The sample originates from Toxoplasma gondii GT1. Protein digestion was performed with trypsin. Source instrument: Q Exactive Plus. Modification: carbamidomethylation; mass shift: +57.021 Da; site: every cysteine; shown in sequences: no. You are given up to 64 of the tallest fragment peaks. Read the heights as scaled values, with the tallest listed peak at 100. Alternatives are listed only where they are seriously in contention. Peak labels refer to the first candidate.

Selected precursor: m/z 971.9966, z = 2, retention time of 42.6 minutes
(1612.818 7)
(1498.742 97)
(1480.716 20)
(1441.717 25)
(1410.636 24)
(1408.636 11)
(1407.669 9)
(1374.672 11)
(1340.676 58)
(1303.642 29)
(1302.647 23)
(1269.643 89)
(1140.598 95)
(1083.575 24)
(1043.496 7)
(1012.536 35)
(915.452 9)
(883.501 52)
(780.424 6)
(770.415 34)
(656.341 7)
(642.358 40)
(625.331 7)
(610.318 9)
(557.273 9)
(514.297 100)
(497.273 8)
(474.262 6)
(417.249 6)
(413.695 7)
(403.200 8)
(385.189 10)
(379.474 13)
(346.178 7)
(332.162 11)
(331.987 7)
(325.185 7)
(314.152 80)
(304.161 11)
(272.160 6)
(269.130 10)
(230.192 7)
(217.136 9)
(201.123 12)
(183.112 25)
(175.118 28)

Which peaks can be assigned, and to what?
ion	m/z
y4	514.297
y14	1498.742
y10	1140.598
y11	1269.643
b3-H2O	314.152
y12	1340.676
y7	883.501
y5	642.358
y8	1012.536
y6	770.415
y1	175.118
y13	1441.717
b2-H2O	183.112
y9	1083.575
y14-H2O	1480.716
b2	201.123
b3	332.162
y2	304.161
internal-TMLG	403.200
y4-NH3	497.273
b7-H2O	656.341
y5-NH3	625.331
internal-TML	346.178
internal-LGT	272.160
y3	417.249

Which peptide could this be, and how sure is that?
VTMLGTAEGAELQQPLER (0.99)

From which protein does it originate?
Ubiquitin carboxyl-terminal hydrolase (TGGT1_311090, A0A125YG09), residues 71 to 88.